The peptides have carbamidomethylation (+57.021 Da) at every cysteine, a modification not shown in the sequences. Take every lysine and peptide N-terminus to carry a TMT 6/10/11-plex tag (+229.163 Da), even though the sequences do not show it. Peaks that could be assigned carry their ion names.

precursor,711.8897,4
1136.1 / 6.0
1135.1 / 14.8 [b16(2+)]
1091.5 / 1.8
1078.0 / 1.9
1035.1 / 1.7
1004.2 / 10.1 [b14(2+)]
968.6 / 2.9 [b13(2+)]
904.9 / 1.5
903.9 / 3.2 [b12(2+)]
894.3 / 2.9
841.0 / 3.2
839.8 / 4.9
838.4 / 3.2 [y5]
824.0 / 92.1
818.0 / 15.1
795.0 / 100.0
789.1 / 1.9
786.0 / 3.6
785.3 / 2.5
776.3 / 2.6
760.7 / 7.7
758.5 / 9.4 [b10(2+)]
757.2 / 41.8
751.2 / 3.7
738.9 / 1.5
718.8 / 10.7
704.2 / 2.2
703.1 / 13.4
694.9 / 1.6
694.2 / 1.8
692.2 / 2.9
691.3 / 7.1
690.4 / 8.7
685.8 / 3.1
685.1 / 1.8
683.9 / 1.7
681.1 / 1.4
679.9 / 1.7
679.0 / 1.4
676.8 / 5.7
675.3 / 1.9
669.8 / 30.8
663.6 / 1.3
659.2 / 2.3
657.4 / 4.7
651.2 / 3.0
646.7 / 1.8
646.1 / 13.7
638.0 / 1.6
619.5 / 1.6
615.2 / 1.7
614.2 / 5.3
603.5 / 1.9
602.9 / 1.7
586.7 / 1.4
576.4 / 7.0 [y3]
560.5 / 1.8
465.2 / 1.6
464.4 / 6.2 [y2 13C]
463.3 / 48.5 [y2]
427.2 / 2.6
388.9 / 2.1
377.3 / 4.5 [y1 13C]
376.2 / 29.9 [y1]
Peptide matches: {"KQTIENSQGAYQEAFDISK": "very high, 99%"}
Modified residues: only the fixed ones | Chemical formula: C117[13C]12H205N28[15N]3O40 | Monoisotopic mass: 2843.5274 Da | Share of listed intensity explained: 24% | Residues the ladder does not order: K1-A10, Y11-Q12, F15-D16

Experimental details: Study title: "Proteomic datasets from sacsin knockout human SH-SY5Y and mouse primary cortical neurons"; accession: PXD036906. The sample originates from Mus musculus. The protein sample was treated with trypsin for digestion. The fragments were produced by CID. Expect fragment mass errors of up to 0.5 m/z.